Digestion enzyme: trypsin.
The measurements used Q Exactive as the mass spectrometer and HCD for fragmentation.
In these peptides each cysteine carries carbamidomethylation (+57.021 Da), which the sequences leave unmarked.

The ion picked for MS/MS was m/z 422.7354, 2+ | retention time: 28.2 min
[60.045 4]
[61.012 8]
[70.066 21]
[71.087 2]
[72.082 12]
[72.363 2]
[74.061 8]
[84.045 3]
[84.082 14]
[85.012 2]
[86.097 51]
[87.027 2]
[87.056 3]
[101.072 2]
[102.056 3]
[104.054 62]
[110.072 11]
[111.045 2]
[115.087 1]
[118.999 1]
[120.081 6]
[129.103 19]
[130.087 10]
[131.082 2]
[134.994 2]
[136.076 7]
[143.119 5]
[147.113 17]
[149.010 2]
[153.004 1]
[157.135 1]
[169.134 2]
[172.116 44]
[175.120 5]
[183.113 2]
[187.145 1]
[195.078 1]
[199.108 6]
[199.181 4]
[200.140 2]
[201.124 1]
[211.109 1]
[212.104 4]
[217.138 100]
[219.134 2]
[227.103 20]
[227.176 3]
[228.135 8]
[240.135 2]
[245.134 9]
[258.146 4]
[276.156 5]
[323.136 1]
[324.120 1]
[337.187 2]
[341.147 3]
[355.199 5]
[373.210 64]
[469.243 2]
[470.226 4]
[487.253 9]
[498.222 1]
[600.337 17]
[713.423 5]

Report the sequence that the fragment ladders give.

Since the precursor at m/z 422.7354 has charge 2+, its neutral mass is 843.456 Da.

Series: y; read from: C-terminus; start: water plus a proton (19.018):
y1 147.113: +128.095 = K
y2 276.156: +129.043 = E
y3 373.210: +97.054 = P
y4 487.253: +114.043 = N
y5 600.337: +113.084 = L/I
y6 713.423: +113.086 = L/I
From the end of the y ladder to the whole peptide (MH+): 131.04 = M

Calculated mass 843.452 Da; matched peptide MILNPEK. Telling L from I takes more than these masses.

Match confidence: 99%
Assignments: 217.138 = a2; 373.210 = y3; 104.054 = Imm-M; 86.097 = Imm-L/I; 70.066 = Imm-P; 227.103 = int PE; 129.103 = y1-H2O; 600.337 = y5; 147.113 = y1; 84.082 = Imm-K-NH3; 130.087 = y1-NH3; 245.134 = b2; 487.253 = y4; 228.135 = int LN; 199.108 = int PE-CO; 713.423 = y6; 355.199 = y3-H2O; 276.156 = y2; 470.226 = y4-NH3; 212.104 = int NP; 199.181 = int IL-CO; 258.146 = y2-H2O; 102.056 = Imm-E; 227.176 = int IL; 84.045 = Imm-E-H2O; 341.147 = int NPE; 87.056 = Imm-N; 469.243 = y4-H2O; 200.140 = int LN-CO; 323.136 = int NPE-H2O